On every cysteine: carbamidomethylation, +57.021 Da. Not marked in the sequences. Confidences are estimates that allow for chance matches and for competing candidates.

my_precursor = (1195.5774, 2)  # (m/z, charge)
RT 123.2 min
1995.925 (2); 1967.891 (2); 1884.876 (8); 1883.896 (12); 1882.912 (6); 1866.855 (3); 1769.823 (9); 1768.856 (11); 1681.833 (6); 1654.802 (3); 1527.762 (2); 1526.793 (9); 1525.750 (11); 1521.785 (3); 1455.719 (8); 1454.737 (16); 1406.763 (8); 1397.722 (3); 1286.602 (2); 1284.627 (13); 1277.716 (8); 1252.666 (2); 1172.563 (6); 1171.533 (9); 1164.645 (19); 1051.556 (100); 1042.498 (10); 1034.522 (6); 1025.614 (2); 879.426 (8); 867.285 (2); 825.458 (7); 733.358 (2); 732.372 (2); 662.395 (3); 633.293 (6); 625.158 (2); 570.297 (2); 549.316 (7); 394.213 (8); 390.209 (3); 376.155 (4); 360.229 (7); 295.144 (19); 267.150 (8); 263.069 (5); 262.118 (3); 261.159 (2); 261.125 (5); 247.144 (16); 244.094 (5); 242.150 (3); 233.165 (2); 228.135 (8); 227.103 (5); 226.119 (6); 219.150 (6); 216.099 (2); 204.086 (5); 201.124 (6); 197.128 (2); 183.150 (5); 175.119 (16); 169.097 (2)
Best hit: VFIM(+15.99)DSCDELIPEYLNFIR (secure)
Theoretical neutral mass: 2389.1334 Da | Precursor mass error: +2.9 ppm | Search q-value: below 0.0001 | Protein's organism: Homo sapiens | Order not shown by the fragments: V1-F2, P12-E13, N16-I18
Peak annotations: 175.119 y1 +R, 549.316 y4 +NFI, 662.395 y5 +L, 825.458 y6 +Y, 1051.556 y8 +PE, 1164.645 y9 +I, 1277.716 y10 +L, 1406.763 y11 +E, 1521.785 y12 +D, 1681.833 y13 +C, 1768.856 y14 +S, 1883.896 y15 +D, 247.144 b2 +VF, 360.229 b3 +I, 1034.522 y8-17, 1866.855 y15-17, 219.150 a2, 227.103 PE internal, 228.135 LN internal, 233.165 FI-28 internal, 261.125 IM(+15.99) internal, 261.159 FI internal, 262.118 NF internal, 263.069 M(+15.99)D internal, 376.155 IM(+15.99)D internal

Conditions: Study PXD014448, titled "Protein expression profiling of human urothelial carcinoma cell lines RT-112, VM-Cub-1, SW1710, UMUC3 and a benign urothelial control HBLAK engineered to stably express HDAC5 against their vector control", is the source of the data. Sample from Homo sapiens. The sample: strain: UM-UC-3; material: cultured cells; genotype: empty vector control; health: urothelial carcinoma; medium: DMEM GlutaMAX with 10% fetal calf serum. Proteolysis was carried out with trypsin. Which instrument and fragmentation? Q Exactive and HCD.